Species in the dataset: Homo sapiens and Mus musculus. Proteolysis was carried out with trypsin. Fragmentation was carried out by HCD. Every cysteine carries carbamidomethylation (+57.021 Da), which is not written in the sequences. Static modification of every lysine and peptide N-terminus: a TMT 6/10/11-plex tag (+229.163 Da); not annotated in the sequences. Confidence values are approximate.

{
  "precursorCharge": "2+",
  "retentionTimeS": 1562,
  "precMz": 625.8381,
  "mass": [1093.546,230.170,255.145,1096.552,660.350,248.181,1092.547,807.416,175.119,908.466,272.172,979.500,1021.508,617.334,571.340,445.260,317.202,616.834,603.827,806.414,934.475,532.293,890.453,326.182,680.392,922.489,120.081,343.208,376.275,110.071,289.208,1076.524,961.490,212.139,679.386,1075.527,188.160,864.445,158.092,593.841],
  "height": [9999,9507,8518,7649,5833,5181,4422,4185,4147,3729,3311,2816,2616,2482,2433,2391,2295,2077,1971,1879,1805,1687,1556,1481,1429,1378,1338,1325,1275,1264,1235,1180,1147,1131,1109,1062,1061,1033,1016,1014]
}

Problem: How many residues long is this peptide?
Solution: Peptide length = 9 residues.

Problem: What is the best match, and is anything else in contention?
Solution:
* SQSQFTAPR	0.99

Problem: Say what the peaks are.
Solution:
* 175.119 = y1
* 272.172 = y2
* 343.208 = y3
* 806.414 = y7
* 934.475 = y8
* 317.202 = b1
* 445.260 = b2
* 532.293 = b3
* 660.350 = b4
* 807.416 = b5
* 908.466 = b6
* 979.500 = b7
* 158.092 = y1-NH3
* 255.145 = y2-NH3
* 326.182 = y3-NH3
* 890.453 = b6-H2O
* 961.490 = b7-H2O
* 289.208 = a1
* 616.834 = p-H2O^2
* 120.081 = imm F
* 230.170 = tag ion
* 617.334 = p-H2O^2 M+1

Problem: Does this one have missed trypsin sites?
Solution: None were missed.

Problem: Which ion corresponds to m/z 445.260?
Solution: That peak, m/z 445.260, is b2: the first 2 residues (SQ), charge 1+.

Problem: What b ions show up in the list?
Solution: b1, b2, b3, b4, b5, b6 and b7.

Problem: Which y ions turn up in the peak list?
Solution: y1, y2, y3, y7 and y8.